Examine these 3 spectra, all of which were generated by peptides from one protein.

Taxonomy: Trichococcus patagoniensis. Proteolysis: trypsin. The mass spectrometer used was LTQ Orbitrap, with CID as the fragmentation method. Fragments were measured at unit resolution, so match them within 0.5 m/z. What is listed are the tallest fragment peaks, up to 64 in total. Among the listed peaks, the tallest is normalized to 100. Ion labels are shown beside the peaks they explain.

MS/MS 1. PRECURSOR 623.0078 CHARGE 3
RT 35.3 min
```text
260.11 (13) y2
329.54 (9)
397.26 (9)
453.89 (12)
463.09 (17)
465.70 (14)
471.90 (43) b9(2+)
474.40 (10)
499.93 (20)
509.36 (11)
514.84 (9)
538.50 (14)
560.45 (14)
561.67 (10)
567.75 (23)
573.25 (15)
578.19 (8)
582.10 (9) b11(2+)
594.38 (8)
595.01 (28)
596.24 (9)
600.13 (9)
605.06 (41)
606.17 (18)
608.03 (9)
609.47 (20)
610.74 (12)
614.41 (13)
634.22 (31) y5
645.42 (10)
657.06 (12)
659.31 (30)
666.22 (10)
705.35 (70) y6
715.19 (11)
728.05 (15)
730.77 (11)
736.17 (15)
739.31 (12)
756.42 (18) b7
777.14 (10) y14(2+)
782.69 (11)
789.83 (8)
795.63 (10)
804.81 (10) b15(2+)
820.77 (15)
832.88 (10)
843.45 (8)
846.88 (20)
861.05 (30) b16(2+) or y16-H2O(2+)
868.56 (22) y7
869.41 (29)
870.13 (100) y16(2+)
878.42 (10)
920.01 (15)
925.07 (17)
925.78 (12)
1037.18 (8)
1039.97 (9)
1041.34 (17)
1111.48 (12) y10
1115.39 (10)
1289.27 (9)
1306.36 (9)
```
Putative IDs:
#1 KGEVKDVADGYANFLIK, probability 99%

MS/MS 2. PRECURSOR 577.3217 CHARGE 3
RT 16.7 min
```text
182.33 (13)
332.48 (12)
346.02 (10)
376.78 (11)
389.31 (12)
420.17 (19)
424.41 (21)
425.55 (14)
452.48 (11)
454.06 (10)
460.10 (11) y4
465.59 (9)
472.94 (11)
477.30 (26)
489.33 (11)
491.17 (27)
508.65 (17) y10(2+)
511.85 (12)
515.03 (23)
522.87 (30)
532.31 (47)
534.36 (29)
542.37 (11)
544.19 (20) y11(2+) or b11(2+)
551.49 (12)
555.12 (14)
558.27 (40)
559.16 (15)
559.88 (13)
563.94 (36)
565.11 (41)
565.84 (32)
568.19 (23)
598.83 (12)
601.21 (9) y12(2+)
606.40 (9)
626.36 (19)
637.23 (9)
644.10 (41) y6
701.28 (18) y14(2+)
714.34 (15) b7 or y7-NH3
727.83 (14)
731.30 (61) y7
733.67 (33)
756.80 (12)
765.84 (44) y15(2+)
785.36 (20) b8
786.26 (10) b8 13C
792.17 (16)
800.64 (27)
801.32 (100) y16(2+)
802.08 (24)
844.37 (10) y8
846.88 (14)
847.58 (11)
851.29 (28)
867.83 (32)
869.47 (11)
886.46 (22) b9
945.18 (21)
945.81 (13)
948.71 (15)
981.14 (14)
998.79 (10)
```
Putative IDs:
#1 KAEEANAATISALKGQK, probability 99%

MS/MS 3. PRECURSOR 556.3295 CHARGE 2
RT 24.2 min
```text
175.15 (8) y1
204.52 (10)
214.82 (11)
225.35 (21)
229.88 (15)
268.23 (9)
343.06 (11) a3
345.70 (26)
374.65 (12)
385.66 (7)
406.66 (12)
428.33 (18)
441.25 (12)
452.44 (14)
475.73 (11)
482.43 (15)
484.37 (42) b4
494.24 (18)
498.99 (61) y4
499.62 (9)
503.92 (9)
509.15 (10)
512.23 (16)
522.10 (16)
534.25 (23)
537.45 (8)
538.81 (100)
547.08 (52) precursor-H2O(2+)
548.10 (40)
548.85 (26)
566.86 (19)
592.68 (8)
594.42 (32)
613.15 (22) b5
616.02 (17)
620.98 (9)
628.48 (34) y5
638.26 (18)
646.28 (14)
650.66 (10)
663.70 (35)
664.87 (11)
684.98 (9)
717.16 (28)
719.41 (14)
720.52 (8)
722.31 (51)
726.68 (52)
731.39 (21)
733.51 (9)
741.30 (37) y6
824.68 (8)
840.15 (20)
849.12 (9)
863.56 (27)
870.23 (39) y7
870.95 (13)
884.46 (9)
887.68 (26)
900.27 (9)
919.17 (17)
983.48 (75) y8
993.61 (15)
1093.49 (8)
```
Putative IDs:
#1 KIELENPIR, probability 99%

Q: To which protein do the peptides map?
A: Large ribosomal subunit protein bL9 (rplI, A0A2T5III4).

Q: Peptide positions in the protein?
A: KGEVKDVADGYANFLIK (15-31), KAEEANAATISALKGQK (34-50), KIELENPIR (115-123).

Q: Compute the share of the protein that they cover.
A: The coverage comes to 43 of 149 residues, or 29%.